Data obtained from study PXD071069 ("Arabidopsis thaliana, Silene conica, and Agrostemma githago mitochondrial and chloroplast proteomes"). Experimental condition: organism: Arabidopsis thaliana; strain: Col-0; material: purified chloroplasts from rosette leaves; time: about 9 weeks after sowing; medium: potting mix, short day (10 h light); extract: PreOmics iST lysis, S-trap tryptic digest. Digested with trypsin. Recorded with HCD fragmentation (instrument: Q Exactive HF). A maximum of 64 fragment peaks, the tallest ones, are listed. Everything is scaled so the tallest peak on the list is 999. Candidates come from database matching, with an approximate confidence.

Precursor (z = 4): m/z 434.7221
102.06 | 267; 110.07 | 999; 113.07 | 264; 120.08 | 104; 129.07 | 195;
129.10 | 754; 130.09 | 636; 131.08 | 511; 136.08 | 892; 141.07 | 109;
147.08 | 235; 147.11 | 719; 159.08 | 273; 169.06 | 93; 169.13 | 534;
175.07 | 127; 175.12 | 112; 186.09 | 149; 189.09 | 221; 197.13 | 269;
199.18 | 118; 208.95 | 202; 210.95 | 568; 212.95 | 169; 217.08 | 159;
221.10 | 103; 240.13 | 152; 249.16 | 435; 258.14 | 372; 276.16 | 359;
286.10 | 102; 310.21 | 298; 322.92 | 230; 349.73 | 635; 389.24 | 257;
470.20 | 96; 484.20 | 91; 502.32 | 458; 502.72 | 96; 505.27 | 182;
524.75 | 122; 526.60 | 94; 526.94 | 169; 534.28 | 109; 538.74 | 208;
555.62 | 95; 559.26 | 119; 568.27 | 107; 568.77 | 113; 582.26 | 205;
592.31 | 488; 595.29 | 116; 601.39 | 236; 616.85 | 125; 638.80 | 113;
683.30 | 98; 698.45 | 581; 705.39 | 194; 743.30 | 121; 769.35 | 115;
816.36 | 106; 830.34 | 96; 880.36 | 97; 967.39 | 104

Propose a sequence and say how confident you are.
* ASSEEHLM(ox)HPVLIEK, 99%

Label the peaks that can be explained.
102.06 (E immonium); 110.07 (H immonium); 129.10 (y1-H2O); 130.09 (y1-NH3); 131.08 (a2); 141.07 (b2-H2O); 147.11 (y1); 159.08 (b2); 258.14 (y2-H2O); 276.16 (y2); 310.21 (int(PVL)); 349.73 (y6(2+)); 389.24 (y3); 502.32 (y4); 526.60 (y13(3+)); 526.94 (y13(3+) iso1); 555.62 (y14(3+)); 601.39 (y5); 616.85 (y10(2+)); 698.45 (y6)

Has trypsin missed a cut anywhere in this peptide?
None.

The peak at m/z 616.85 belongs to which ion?
The ion at m/z 616.85 is y10(2+), corresponding to the last 10 residues (HLMHPVLIEK), charge 2+.

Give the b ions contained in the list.
b2.